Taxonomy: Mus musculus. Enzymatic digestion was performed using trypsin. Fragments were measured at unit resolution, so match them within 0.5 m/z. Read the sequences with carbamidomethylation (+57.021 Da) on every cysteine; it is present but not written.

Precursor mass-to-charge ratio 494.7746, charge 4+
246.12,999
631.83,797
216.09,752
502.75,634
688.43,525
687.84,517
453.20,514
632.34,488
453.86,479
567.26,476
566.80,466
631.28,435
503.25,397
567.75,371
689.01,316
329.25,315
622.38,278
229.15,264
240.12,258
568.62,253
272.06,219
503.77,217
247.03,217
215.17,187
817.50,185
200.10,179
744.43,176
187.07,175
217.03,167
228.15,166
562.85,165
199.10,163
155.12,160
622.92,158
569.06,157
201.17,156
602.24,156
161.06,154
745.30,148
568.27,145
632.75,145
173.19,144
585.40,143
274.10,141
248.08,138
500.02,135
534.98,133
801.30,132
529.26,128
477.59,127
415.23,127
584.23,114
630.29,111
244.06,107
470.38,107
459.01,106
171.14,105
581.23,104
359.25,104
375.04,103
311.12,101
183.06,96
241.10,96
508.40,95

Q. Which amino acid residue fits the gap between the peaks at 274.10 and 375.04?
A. They sit 100.94 apart, and that matches threonine (T) (residue mass 101.05).

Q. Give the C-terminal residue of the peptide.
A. The residue is arginine (R).

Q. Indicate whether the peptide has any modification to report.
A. Negative.

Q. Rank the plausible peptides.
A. CLTNLIEKVASYGVRPR
Estimated probability: 0.99

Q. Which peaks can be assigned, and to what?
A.
246.12 a2
272.06 y2
274.10 b2
375.04 b3
453.20 y8^2+
502.75 y9^2+
567.26 y10^2+
584.23 y5 or b5-H2O
602.24 b5
631.83 y11^2+
687.84 y12^2+
744.43 y13^2+

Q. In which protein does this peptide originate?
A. Complement factor B (Cfb, P04186), residues 289 to 305 (shared; other genes: 1).